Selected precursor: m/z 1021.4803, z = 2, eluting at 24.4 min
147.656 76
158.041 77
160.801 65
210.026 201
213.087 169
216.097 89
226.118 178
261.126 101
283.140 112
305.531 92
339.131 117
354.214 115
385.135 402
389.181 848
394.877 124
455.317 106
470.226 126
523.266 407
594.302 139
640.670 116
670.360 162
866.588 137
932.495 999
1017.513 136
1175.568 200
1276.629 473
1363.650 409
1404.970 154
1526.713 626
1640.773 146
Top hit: ETGDIYSTNEPQLAFNSR (90%)
Monoisotopic mass: 2040.9389 Da; Error: +3.5 ppm; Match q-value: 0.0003; Observed mass: 2040.946 Da; Order taken from the database: E1-I5, N9-E10, P11-L13, F15-R18
What each peak is: b2-H2O (213.087), TN internal (216.097), PQ internal (226.118), b4-H2O (385.135), y4 (523.266), y5 (594.302), y8 (932.495), y10 (1175.568), y11 (1276.629), y12 (1363.650), y13 (1526.713)

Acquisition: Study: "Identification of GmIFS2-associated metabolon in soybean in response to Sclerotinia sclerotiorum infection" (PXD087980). Species sampled: Glycine max. Sample details: strain: Williams 82; material: stem; genotype: GmIFS2-YFP transgenic; treatment: Sclerotinia sclerotiorum infection; extract: anti-GFP co-immunoprecipitation. Protease for the digest: trypsin. Note that the instrument was Q Exactive.